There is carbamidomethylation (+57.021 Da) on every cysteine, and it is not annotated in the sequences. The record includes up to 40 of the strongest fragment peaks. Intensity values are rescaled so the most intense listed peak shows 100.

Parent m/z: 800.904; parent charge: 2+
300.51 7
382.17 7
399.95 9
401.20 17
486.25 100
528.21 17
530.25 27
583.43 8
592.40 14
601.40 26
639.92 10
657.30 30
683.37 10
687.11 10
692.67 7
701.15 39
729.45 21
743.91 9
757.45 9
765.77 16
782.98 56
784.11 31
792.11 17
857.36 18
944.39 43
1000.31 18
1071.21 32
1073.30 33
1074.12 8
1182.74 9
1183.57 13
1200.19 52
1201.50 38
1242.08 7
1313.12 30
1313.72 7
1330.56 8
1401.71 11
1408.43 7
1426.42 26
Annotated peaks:
401.20 y3 +ILR
530.25 y4 +E
729.45 y6 +QA
857.36 y7 +Q
944.39 y8 +S
1073.30 y9 +E
1201.50 y10 +Q
1330.56 y11 +E
1401.71 y12 +A
701.15 y12^2
765.77 y13^2 +Q
399.95 b4
528.21 b5 +Q
657.30 b6 +E
1000.31 b9 +SQQ
1071.21 b10 +A
1200.19 b11 +E
1426.42 b13 +IL
583.43 y5-18
592.40 y10-18^2
382.17 b4-18
1408.43 b13-18
601.40 y5 or y10^2
1183.57 y10-18 or b11-17
792.11 prec-18^2
1074.12 y9 M+1
Candidate: AQAEQESQQAEILR
Conf.: very strong, 99%
Mods: none; Molecular formula: C65H109N21O26; Theoretical neutral mass: 1599.7853 Da; Cleavages seen: 12 of 13

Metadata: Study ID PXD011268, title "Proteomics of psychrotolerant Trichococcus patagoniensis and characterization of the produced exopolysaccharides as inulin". The sample comes from Trichococcus patagoniensis. Sample details: strain: DSM 18806T; material: cells; treatment: growth at 0 °C; extract: French press lysate, in-gel tryptic digest; fraction: gel slice b. Digestion was done with trypsin. Instrument used: LTQ Orbitrap. Fragmentation used: CID. Fragment m/z values are accurate only to about 0.5.